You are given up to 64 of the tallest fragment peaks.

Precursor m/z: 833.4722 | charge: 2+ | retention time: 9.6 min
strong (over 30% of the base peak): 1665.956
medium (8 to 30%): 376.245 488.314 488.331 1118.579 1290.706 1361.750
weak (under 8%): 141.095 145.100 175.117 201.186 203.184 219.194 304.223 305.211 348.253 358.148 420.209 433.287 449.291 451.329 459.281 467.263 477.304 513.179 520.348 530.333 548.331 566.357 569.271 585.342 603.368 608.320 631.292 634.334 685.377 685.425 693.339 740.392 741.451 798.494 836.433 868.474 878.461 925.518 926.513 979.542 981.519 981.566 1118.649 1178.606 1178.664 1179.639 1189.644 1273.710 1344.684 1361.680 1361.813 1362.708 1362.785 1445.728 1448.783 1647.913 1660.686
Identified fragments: y1 = 175.117, y4 = 488.314, y6 = 740.392, y7 = 868.474, y8 = 981.566, y9 = 1118.579, y10 = 1189.644, y11 = 1290.706, b1 = 376.245, b2 = 477.304, b3 = 548.331, b4 = 685.377, b6 = 926.513, b8 = 1178.606, y5-H2O = 585.342, b2-H2O = 459.281, b3-H2O = 530.333, b9-H2O = 1273.710, b10-NH3 = 1361.680, a1 = 348.253, a3 = 520.348, intact tag = 305.211
Peptide matches:
* [+304.2054]-ATAHIQHDLSIR, probability 0.99
Monoisotopic mass: 1664.9265 Da
Error: +2.0 ppm
Explained intensity: 34%
Bonds covered: 8 of 11
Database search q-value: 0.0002

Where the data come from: Derived from Arachis hypogaea. Sample conditions: run type: fraction series; material: shell; extract: high-pH reversed-phase peptide fraction; itraq channels: mixed treatment conditions. Digestion protease: trypsin. What were the spectra measured on? TripleTOF 5600.